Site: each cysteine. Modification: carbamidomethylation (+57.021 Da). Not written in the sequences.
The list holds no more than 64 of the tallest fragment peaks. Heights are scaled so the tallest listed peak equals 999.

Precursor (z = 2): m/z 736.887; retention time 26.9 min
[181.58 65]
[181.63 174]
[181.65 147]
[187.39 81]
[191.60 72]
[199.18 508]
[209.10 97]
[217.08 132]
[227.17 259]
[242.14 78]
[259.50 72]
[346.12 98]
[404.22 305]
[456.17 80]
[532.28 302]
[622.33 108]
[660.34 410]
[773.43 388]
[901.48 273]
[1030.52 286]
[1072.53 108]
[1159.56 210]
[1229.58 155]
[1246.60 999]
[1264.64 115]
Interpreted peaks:
- a2, 199.18
- int(SE), 217.08
- b2, 227.17
- int(SEE), 346.12
- y4, 404.22
- y5, 532.28
- y6, 660.34
- y7, 773.43
- y8, 901.48
- y9, 1030.52
- y10, 1159.56
- y11, 1246.60
Potential peptides: {"LISEEQLQQGATR": "confident, 99%"}
Mods: none; Formula: C61H105N19O23; Theoretical neutral mass: 1471.7631 Da; Intensity explained: 76%; Bond coverage: 8 of 12; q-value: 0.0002; Protein: ATP-dependent bile acid permease (YBT1, P32386); Protein's organism: Saccharomyces cerevisiae; Precursor neutral mass: 1471.759 Da; Order not shown by the fragments: G10-R13

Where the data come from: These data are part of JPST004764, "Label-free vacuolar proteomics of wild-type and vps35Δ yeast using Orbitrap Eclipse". In terms of species, the sample is from Saccharomyces cerevisiae. The study asks which proteins, especially retromer cargoes, accumulate in the vacuole when the retromer subunit Vps35 is missing. Vacuoles were isolated from wild-type and vps35 deletion budding yeast grown to stationary phase and compared by label-free proteomics. The protease here was trypsin. Recorded with HCD fragmentation (instrument: Orbitrap Eclipse).